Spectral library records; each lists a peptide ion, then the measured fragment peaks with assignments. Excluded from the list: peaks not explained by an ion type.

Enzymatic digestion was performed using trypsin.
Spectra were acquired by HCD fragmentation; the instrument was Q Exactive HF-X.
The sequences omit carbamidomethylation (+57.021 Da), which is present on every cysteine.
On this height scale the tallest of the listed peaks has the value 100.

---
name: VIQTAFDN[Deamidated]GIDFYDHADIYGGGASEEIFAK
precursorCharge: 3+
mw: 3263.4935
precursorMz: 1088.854
mz: [101.073, 120.083, 147.115, 185.167, 212.106, 213.163, 218.153, 230.117, 242.153, 341.223, 365.224, 424.265, 442.273, 478.312, 495.300, 513.313, 1008.517, 1045.480, 1065.532, 1103.004, 1188.066, 1228.603, 1245.580, 1303.092, 1376.614, 1462.655]
ab: [55, 33, 21, 100, 31, 62, 20, 34, 36, 67, 41, 22, 27, 19, 43, 26, 22, 26, 74, 21, 56, 44, 56, 48, 77, 40]
label: ["Q immonium", "F immonium", "y1", "a2", "internal QT-H2O", "b2", "y2", "internal QT", "internal IQ", "b3", "y3", "b4-H2O", "b4", "y4", "b5-H2O", "b5", "y10", "y19++", "y11", "y20++", "y22++", "y12", "y23++", "y24++", "y25++", "y27++"]
Confidence: highly likely, 95%

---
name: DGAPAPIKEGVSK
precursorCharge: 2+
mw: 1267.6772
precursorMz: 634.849
mz: [129.104, 173.058, 234.148, 244.096, 341.150, 412.188, 429.264, 513.310, 548.830, 577.342, 857.520, 928.558, 1025.611]
ab: [10, 39, 14, 20, 8, 8, 52, 100, 9, 12, 56, 10, 32]
label: ["y1-H2O", "b2", "y2", "b3", "b4", "b5", "y8++", "y10++", "y11++", "y12++", "y8", "y9", "y10"]
Confidence: highly likely, 90%

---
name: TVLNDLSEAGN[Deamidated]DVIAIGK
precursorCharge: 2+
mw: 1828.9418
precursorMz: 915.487
mz: [129.104, 147.115, 173.131, 201.126, 204.137, 312.160, 317.223, 330.172, 343.166, 388.261, 501.349, 525.274, 543.285, 830.482, 958.532, 1087.580, 1174.614, 1516.781]
ab: [50, 34, 57, 100, 99, 27, 32, 25, 73, 76, 26, 21, 27, 23, 60, 41, 88, 24]
label: ["y1-H2O", "y1", "a2", "b2", "y2", "internal LSE-H2O", "y3", "internal LSE", "internal LND", "y4", "y5", "b5-H2O", "b5", "y8", "y10", "y11", "y12", "y15"]
Confidence: highly likely, 95%

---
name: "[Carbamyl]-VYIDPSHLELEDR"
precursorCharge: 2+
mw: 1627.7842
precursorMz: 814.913
mz: [110.073, 115.088, 136.078, 143.083, 175.121, 249.163, 277.160, 290.150, 306.149, 392.187, 419.235, 456.238, 532.279, 539.280, 548.282, 605.797, 661.325, 662.338, 743.871, 774.409, 806.401, 911.467, 998.504, 1095.556, 1210.585, 1323.673]
ab: [6, 11, 82, 16, 19, 11, 7, 16, 77, 32, 7, 14, 11, 7, 95, 30, 14, 26, 35, 16, 27, 11, 10, 100, 48, 14]
label: ["H immonium", "a1", "Y immonium", "b1", "y1", "internal YI-CO", "internal YI", "y2", "b2", "internal YID", "b3", "y7++", "y4", "y9-H2O++", "y9++", "y10++", "y5", "y11++", "y12++", "y6", "precursor-NH3++", "y7", "y8", "y9", "y10", "y11"]
Confidence: highly likely, 85%